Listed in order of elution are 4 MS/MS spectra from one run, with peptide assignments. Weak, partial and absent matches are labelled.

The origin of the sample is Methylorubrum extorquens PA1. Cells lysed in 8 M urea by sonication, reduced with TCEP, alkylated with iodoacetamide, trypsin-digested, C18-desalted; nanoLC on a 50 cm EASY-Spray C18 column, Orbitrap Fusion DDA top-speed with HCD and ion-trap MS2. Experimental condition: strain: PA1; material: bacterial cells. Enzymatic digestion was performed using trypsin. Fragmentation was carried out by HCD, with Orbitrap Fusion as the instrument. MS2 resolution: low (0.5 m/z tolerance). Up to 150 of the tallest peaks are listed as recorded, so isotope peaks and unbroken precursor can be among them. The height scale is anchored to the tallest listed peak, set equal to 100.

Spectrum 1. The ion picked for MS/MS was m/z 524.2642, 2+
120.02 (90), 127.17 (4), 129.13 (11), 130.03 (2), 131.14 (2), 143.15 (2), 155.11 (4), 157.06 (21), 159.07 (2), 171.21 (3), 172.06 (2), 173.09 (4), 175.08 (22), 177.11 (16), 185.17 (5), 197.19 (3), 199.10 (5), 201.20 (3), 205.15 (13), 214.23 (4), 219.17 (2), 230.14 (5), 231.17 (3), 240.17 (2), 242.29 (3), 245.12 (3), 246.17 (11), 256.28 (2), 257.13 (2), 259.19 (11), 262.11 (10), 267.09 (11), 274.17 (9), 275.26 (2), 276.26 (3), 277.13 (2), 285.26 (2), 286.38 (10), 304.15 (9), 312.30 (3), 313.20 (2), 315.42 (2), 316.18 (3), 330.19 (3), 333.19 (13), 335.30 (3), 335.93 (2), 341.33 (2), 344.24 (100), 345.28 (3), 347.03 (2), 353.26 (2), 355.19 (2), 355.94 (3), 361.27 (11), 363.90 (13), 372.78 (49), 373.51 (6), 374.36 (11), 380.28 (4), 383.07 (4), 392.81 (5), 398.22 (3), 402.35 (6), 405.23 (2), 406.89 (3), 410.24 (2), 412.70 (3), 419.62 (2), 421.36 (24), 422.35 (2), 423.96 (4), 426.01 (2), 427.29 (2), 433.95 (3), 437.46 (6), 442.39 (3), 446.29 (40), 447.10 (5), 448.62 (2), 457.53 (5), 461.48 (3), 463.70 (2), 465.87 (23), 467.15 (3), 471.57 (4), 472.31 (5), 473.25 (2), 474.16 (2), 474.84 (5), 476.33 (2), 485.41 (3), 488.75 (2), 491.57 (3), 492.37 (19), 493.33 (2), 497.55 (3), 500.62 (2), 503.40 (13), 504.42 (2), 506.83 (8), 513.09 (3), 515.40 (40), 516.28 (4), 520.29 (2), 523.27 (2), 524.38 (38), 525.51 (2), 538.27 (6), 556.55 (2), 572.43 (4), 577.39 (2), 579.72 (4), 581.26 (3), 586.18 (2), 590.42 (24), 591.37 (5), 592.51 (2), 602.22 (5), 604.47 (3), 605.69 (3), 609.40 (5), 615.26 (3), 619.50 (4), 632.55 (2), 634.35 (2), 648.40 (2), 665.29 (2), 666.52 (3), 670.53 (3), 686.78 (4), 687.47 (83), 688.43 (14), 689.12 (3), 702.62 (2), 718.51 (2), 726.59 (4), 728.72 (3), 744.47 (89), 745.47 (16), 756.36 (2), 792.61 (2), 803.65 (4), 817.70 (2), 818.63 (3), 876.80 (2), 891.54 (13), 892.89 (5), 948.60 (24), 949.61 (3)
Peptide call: VGFGPSEQAR
Reliability: almost certain, 99%
Next best: none
Molecular formula: C45H70N14O15; Calculated monoisotopic mass: 1046.5145 Da; Error: -0.6 ppm; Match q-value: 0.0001
Interpreted peaks: y1 = 175.08, y2 = 246.17, y3 = 374.36, y4 = 503.40, y5 = 590.42, y6 = 687.47, y6++ = 344.24, y7 = 744.47, y7++ = 372.78, y8 = 891.54, y8++ = 446.29, y9 = 948.60, b2 = 157.06, b3 = 304.15, b4 = 361.27, y5-H2O = 572.43, y7-H2O++ = 363.90, y9-H2O++ = 465.87, b3-H2O = 286.38, a2 = 129.13, a3 = 276.26, parent-H2O++ = 515.40, imm F = 120.02, y4 isotope = 504.42, y5 isotope = 591.37, y6 isotope = 688.43, y7 isotope = 745.47, y9 isotope = 949.61

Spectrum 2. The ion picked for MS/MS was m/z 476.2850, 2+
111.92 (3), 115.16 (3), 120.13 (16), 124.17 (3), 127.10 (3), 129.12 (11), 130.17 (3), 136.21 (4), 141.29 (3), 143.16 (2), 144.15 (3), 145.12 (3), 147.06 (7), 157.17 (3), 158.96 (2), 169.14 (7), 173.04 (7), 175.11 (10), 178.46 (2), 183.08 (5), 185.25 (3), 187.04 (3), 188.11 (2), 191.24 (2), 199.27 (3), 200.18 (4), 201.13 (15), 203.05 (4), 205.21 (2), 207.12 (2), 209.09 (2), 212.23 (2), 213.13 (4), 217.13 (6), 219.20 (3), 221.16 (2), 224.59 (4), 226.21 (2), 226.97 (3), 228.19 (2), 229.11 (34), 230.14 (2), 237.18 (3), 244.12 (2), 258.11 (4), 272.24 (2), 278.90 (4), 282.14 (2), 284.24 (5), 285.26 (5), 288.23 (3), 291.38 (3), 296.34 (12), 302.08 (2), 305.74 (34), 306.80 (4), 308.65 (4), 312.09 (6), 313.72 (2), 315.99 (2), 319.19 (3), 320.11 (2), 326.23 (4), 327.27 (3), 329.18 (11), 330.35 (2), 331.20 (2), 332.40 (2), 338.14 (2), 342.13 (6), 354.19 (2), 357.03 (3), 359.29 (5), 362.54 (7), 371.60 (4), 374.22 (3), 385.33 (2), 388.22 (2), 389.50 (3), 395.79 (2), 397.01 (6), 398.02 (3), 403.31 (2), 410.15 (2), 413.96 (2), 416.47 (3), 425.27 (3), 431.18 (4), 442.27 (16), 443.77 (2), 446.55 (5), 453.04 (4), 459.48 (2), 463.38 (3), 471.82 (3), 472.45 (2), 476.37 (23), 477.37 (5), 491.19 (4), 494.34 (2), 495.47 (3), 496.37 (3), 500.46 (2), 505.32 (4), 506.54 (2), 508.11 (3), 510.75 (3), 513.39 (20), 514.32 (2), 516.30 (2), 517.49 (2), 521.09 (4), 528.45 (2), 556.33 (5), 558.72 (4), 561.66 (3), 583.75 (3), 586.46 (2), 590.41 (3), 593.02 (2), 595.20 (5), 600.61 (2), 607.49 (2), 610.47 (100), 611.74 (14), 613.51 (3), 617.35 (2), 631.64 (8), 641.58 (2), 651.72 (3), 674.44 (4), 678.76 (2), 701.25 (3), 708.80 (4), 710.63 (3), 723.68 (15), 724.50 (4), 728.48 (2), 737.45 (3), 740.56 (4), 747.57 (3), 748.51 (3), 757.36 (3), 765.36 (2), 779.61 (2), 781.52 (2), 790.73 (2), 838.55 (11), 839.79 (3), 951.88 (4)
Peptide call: IDLPAIGPR
Reliability: almost certain, 99%
Next best: none
Molecular formula: C43H74N12O12; Calculated monoisotopic mass: 950.5549 Da; Error: +0.6 ppm; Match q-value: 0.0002
Interpreted peaks: y1 = 175.11, y2 = 272.24, y3 = 329.18, y4 = 442.27, y5 = 513.39, y6 = 610.47, y6++ = 305.74, y7 = 723.68, y8 = 838.55, b2 = 229.11, b3 = 342.13, a2 = 201.13, y5 isotope = 514.32, y7 isotope = 724.50

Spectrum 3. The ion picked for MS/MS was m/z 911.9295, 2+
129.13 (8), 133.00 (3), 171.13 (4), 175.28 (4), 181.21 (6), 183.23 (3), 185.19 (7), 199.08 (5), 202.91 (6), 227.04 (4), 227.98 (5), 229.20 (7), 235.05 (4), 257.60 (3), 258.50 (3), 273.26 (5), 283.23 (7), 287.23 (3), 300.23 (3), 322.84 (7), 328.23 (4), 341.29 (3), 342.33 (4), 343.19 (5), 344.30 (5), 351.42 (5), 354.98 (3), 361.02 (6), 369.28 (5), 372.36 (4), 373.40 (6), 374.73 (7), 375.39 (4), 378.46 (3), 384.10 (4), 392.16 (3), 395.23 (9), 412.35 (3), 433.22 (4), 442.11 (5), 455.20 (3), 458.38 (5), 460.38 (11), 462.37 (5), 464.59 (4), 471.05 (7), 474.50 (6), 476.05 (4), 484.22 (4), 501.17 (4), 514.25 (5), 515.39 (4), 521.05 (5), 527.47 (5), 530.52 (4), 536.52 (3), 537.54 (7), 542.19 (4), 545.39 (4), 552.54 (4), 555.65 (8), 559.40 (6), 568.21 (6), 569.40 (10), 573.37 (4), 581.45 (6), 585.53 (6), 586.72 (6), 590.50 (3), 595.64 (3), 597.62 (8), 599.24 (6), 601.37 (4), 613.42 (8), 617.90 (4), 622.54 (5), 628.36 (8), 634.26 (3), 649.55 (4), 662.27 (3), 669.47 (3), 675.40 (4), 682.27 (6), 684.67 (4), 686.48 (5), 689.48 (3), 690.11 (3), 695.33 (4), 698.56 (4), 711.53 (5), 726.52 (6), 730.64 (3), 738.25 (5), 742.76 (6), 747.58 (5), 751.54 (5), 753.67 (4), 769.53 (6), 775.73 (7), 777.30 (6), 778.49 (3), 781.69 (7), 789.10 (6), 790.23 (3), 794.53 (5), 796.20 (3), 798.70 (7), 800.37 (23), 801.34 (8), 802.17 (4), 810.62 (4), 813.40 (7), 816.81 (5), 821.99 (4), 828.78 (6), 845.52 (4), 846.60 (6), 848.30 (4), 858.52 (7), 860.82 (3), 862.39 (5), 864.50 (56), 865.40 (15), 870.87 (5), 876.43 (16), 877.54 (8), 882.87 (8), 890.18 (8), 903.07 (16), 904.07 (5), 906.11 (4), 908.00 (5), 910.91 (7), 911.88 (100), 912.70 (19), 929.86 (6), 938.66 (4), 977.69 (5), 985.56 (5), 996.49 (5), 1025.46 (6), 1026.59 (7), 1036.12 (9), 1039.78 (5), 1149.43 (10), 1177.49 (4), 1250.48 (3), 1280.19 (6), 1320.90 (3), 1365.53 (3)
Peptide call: LVC[Carbamidomethyl]SITDGIPAQDM[Oxidation]MR
Reliability: about even, 50%
Next best: LVC[Carbamidomethyl]SITDGIPAQDMM[Oxidation]R (about even, 50%)
These differ only in where the modification sits.
Organism: Methylorubrum extorquens
Interpreted peaks, taking the likeliest candidate: y1 = 175.28, y4 = 568.21, y7 = 864.50, y8 = 977.69, y10 = 1149.43, b3 = 373.40, b4 = 460.38, b5 = 573.37, b8 = 846.60, a2 = 185.19, a5 = 545.39, parent-H2O++ = 903.07, y7 isotope = 865.40

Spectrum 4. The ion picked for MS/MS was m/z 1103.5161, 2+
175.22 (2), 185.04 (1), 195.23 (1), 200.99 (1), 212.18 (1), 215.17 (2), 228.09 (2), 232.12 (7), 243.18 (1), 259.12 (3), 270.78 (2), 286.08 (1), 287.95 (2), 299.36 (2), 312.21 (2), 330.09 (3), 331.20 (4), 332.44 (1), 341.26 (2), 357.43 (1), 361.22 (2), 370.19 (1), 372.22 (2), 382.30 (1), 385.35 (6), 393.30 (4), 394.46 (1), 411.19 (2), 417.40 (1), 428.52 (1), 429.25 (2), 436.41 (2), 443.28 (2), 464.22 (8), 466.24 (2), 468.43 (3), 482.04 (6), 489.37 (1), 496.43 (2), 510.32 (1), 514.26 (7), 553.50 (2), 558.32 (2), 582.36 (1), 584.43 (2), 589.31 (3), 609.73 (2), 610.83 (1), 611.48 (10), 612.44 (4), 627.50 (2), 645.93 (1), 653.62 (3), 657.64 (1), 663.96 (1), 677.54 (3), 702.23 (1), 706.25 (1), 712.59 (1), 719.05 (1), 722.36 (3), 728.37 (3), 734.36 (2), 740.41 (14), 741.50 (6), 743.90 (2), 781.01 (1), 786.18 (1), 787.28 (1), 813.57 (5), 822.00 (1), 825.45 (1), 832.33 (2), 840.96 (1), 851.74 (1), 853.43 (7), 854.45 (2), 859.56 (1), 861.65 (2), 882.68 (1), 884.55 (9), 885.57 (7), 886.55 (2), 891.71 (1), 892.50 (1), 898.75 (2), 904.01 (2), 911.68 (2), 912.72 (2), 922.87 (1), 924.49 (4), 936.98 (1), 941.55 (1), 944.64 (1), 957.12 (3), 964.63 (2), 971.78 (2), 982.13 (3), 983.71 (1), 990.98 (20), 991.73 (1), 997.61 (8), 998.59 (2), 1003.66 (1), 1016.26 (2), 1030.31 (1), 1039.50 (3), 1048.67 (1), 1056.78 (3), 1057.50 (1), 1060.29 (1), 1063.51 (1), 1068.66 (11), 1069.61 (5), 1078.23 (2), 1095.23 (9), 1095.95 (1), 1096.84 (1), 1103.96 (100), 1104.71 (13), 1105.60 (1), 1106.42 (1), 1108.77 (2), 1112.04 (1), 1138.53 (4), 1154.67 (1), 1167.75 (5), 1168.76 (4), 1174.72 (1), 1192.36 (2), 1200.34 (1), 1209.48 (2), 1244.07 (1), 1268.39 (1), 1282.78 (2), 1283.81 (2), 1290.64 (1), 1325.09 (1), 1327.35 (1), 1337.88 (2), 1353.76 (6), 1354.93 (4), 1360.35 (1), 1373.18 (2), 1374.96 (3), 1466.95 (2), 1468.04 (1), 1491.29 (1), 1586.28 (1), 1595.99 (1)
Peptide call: [Gln->pyro-Glu]-QDPSAEEIADVAIAC[Carbamidomethyl]ANHVGR
Reliability: almost certain, 99%
Next best: none
Molecular formula: C91H144N28O34S; Calculated monoisotopic mass: 2205.0120 Da; Error: +2.5 ppm; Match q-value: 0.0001
Interpreted peaks: y1 = 175.22, y2 = 232.12, y3 = 331.20, y4 = 468.43, y5 = 582.36, y7 = 813.57, y8 = 884.55, y9 = 997.61, y10 = 1068.66, y11 = 1167.75, y11++ = 584.43, y12 = 1282.78, y13 = 1353.76, y13++ = 677.54, y14 = 1466.95, y15 = 1595.99, y17++ = 898.75, b4 = 411.19, b6 = 611.48, b7 = 740.41, b8 = 853.43, b9 = 924.49, b10 = 1039.50, b11 = 1138.53, b4-H2O = 393.30, b5-H2O = 464.22, b7-H2O = 722.36, a8 = 825.45, b4-H2O isotope = 394.46, b6 isotope = 612.44, b7 isotope = 741.50, b8 isotope = 854.45, y9 isotope = 998.59, y10 isotope = 1069.61, y11 isotope = 1168.76, y12 isotope = 1283.81, y13 isotope = 1354.93, y14 isotope = 1468.04